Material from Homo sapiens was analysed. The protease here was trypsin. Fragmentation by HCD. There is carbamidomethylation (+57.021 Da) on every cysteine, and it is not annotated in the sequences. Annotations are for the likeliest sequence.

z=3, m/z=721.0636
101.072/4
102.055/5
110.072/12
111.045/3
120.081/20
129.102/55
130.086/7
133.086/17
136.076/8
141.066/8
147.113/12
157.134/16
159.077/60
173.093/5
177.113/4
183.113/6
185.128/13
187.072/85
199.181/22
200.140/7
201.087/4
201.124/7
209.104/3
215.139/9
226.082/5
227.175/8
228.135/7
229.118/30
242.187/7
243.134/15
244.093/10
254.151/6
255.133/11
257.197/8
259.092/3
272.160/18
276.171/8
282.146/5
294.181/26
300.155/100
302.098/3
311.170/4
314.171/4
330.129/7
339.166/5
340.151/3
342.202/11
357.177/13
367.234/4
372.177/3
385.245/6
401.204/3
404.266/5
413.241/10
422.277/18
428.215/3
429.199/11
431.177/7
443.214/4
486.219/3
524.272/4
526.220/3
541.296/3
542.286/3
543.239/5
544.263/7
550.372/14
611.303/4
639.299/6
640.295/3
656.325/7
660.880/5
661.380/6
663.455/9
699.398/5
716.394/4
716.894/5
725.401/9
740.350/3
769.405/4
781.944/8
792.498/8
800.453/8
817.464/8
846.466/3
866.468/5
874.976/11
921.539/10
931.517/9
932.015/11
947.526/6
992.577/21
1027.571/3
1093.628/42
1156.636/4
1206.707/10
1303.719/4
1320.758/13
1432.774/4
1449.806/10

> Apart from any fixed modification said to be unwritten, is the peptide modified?
None to report.

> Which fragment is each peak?
immonium E = 102.055, immonium F = 120.081, y1-H2O = 129.102, y1-NH3 = 130.086, y1 = 147.113, internal AI-CO = 157.134, a2 = 159.077, internal TA = 173.093, internal AI = 185.128, b2 = 187.072, internal IL-CO = 199.181, internal NL-CO = 200.140, internal AE = 201.087, internal LD-CO = 201.124, internal LT = 215.139, internal EN-H2O = 226.082, internal IL = 227.175, internal NL = 228.135, internal LD = 229.118, internal LK = 242.187, internal LE = 243.134, internal EN = 244.093, internal KK = 257.197, internal EE = 259.092, a3 = 272.160, y2-H2O = 276.171, b3-H2O = 282.146, y2 = 294.181, b3 = 300.155, internal ALE = 314.171, internal AEE = 330.129, internal LEN-H2O = 339.166, internal ILD = 342.202, internal LEN = 357.177, internal EEL = 372.177, a4 = 385.245, y3-H2O = 404.266, b4 = 413.241, y3 = 422.277, internal ALEN = 428.215, internal DALE = 429.199, internal TAEE = 431.177, internal AEEL = 443.214, y4 = 550.372, y11 2+ = 660.880, y11 2+ isotope = 661.380, y5 = 663.455, y12-H2O 2+ = 716.394, y12-NH3 2+ = 716.894, y12 2+ = 725.401, y13 2+ = 781.944, y6 = 792.498, y14 2+ = 817.464, y15-NH3 2+ = 866.468, y15 2+ = 874.976, y7 = 921.539, y16 2+ = 931.517, y16 2+ isotope = 932.015, y8 = 992.577, y9 = 1093.628, y10 = 1206.707, y11-NH3 = 1303.719, y11 = 1320.758, y12-NH3 = 1432.774, y12 = 1449.806

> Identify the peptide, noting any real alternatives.
DAILDALENLTAEELKKFK
Confidence: 0.99

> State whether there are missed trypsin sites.
2 in total, after K16 and K17.

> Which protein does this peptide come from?
Apoptosis-associated speck-like protein containing a CARD (PYCARD, Q9ULZ3), residues 6 to 24.